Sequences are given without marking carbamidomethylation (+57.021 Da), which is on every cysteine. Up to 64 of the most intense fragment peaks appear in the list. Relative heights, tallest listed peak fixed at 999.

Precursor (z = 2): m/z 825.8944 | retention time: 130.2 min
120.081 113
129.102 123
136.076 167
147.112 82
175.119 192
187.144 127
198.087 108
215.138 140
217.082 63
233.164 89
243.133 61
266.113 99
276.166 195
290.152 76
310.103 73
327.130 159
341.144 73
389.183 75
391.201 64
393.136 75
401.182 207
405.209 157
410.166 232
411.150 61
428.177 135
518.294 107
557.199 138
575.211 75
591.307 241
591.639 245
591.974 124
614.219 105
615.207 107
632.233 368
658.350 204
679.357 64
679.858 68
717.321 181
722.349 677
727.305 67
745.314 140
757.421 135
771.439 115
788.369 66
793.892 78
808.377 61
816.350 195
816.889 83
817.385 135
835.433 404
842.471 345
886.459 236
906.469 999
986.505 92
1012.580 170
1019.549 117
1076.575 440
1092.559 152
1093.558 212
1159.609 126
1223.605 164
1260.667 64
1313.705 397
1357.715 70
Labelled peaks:
* 175.12 = y(1) +R
* 276.17 = y(2) +T
* 405.21 = y(3) +E
* 518.29 = y(4) +I
* 722.35 = y(6) +GM[Oxidation]
* 835.43 = y(7) +L
* 906.47 = y(8) +A
* 1019.55 = y(9) +I
* 1076.58 = y(10) +G
* 575.21 = b(5)
* 632.23 = b(6) +G
* 745.31 = b(7) +I
* 816.35 = b(8) +A
* 658.35 = y(6)-64
* 771.44 = y(7)-64
* 842.47 = y(8)-64
* 1012.58 = y(10)-64
* 557.20 = b(5)-18
* 614.22 = b(6)-18
* 615.21 = b(6)-17
* 727.31 = b(7)-18
* 717.32 = a(7)
* 793.89 = p-64^2
* 816.89 = p-18^2
* 817.39 = p-17^2
* 215.14 = int. IE-28
* 243.13 = int. IE
* 389.18 = int. ALGM[Oxidation]
Proposed peptides:
  [Formyl]-ANETMGIALGM[Oxidation]IETR	45%
  ANET[Formyl]MGIALGM[Oxidation]IETR	35%
Same sequence; the site is what is uncertain.

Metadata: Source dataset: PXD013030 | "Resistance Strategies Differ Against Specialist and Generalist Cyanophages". Conditions of this sample: organism: Synechococcus; treatment: cyanophage infection. The protease here was trypsin. Spectra were recorded on Q Exactive using HCD fragmentation.